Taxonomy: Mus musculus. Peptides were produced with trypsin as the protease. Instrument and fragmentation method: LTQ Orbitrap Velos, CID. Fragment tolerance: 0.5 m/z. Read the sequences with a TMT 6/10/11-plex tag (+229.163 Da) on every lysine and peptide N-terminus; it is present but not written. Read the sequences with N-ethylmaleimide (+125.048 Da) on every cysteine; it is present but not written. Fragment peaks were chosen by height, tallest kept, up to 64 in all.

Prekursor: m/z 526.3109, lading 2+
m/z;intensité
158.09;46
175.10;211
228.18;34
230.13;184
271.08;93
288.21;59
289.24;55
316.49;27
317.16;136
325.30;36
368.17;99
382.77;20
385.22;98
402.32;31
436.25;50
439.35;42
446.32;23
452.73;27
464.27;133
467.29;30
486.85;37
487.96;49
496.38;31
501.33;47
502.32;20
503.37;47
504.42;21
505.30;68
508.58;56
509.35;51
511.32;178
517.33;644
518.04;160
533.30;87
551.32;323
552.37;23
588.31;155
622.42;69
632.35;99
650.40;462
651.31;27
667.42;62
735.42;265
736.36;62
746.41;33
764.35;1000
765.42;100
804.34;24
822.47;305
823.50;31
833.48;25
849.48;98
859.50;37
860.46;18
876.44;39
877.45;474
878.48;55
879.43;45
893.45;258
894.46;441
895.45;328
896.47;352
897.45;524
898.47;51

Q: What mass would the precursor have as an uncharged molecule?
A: In daltons, 1050.607, from (m/z − 1.00728) × 2.

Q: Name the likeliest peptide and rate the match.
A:
* SFSVNLR	0.99

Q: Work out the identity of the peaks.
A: 158.09 = y1-17, 175.10 = y1, 271.08 = y2-17, 288.21 = y2, 317.16 = b1, 368.17 = y6^2, 385.22 = y3-17, 402.32 = y3, 436.25 = a2, 446.32 = b2-18, 464.27 = b2, 501.33 = y4, 502.32 = y4 M+1, 517.33 = precursor-18^2, 533.30 = b3-18, 551.32 = b3, 552.37 = b3 M+1, 588.31 = y5, 632.35 = b4-18, 650.40 = b4, 651.31 = b4 M+1, 735.42 = y6, 746.41 = b5-18, 764.35 = b5, 765.42 = b5 M+1, 849.48 = a6, 859.50 = b6-18, 877.45 = b6, 878.48 = b6 M+1

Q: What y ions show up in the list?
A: y1, y2, y3, y4, y5 and y6.

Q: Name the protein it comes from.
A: Carbonyl reductase [NADPH] 2 (Cbr2, P08074), residues 103 to 109.

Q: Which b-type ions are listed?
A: b1, b2, b3, b4, b5 and b6.

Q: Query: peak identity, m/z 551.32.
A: At m/z 551.32 the ion is b3, which denotes the first 3 residues (SFS), charge 1+.